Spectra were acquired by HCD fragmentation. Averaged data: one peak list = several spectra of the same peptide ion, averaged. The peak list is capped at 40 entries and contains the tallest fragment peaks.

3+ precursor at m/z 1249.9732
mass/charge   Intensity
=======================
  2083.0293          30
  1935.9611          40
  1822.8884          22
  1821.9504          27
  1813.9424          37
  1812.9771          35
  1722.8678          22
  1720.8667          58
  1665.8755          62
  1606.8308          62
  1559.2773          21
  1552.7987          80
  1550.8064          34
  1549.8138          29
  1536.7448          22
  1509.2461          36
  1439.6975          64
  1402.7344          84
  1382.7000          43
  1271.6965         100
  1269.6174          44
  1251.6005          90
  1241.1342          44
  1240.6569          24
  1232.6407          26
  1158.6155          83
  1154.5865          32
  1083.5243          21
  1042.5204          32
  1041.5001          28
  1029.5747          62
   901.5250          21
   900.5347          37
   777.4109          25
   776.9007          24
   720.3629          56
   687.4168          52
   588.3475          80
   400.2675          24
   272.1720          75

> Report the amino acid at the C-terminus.
Arginine (R).

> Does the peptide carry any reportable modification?
Nope.

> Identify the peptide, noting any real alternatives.
APVYTVTHGDIDLGLLFNTNGFMLEENVVSTKPR [very strong, 99%]

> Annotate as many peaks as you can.
272.1720 y2+, 400.2675 y3+, 588.3475 y5+, 687.4168 y6+, 900.5347 y8+, 1029.5747 y9+, 1158.6155 y10+, 1271.6965 y11+, 1402.7344 y12+, 1549.8138 y13+, 1606.8308 y14+, 1720.8667 y15+, 1935.9611 y17+, 2083.0293 y18+, 1559.2773 y28++, 1041.5001 b10+, 1154.5865 b11+, 1269.6174 b12+, 1382.7000 b13+, 1439.6975 b14+, 720.3629 b14++, 1552.7987 b15+, 776.9007 b15++, 1665.8755 b16+, 1812.9771 b17+, 1251.6005 b12-H2O+, 777.4109 b15++ 13C, 901.5250 y8+ 13C, 1042.5204 b10+ 13C, 1550.8064 y13+ 13C

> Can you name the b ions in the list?
b10, b11, b12, b13, b14, b15, b16 and b17.

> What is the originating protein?
Zinc chaperone YjiA (yjiA, P24203), residues 180 to 213.

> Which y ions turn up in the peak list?
y2, y3, y5, y6, y8, y9, y10, y11, y12, y13, y14, y15, y17, y18 and y28.

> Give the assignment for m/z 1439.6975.
m/z: 1439.6975 | Ion: b14+ | Description: the first 14 residues (APVYTVTHGDIDLG), charge 1+